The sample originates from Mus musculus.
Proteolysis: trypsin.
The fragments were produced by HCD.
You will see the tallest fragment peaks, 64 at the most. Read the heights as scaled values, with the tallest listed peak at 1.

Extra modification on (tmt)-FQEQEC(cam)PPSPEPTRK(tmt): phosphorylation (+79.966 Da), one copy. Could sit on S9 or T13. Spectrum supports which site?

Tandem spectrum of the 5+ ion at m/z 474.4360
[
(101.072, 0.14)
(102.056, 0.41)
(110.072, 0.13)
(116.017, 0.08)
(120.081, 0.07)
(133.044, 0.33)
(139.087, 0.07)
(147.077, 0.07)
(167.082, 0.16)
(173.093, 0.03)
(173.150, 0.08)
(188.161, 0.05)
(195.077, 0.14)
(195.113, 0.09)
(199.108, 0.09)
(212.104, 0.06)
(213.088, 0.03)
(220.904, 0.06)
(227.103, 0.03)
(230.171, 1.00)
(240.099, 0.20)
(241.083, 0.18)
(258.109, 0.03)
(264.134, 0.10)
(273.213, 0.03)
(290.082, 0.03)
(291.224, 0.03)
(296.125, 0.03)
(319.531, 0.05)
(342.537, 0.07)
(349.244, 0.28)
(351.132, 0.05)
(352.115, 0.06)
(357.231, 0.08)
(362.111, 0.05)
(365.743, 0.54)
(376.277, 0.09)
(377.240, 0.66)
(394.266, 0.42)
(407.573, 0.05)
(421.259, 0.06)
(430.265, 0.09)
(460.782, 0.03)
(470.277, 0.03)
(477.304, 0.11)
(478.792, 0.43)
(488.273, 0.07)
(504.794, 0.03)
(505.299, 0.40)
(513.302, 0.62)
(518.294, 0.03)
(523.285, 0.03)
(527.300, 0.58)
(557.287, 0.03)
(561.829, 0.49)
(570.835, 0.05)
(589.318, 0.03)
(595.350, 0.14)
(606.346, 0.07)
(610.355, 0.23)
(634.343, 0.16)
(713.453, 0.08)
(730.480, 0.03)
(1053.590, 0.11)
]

y4^2 at 365.743, y5^2 at 430.265 and y6^2 at 478.792 will fit S9 but will not fit T13. Modification site S9, peptide (tmt)-FQEQEC(cam)PPS(ph)PEPTRK(tmt).

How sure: confident, 99%
Interpreted peaks:
m/z 376.277: y1
m/z 730.480: y4
m/z 365.743: y4^2
m/z 430.265: y5^2
m/z 478.792: y6^2
m/z 319.531: y6^3
m/z 377.240: b1
m/z 505.299: b2
m/z 634.343: b3
m/z 713.453: y4-17
m/z 357.231: y4-17^2
m/z 421.259: y5-18^2
m/z 470.277: y6-17^2
m/z 513.302: y7-98^2
m/z 561.829: y8-98^2
m/z 610.355: y9-98^2
m/z 488.273: b2-17
m/z 349.244: a1
m/z 477.304: a2
m/z 606.346: a3
m/z 195.113: int PP
m/z 199.108: int PT
m/z 227.103: int PE
m/z 240.099: int QE-18
m/z 258.109: int QE
m/z 290.082: int EC(cam)
m/z 362.111: int PPS(ph)
m/z 101.072: imm. Q
m/z 102.056: imm. E
m/z 120.081: imm. F
m/z 133.044: imm. C(cam)
m/z 230.171: cleaved tag